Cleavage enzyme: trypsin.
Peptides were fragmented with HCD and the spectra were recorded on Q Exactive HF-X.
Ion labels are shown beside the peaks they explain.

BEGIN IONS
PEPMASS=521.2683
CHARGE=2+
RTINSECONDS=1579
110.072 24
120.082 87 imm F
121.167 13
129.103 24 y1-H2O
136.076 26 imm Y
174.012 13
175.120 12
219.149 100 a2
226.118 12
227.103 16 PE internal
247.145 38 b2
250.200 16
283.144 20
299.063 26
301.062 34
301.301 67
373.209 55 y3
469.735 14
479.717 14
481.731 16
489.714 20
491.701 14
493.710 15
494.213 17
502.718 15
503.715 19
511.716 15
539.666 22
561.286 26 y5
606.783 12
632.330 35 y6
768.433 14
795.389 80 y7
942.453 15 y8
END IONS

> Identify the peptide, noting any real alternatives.
1. VFYATSPEK, confident, 99%

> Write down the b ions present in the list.
b2.

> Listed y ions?
y3, y5, y6, y7 and y8.

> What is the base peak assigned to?
The peak at m/z 219.149 comes from a2, that is, the first 2 residues (VF), charge 1+, minus CO.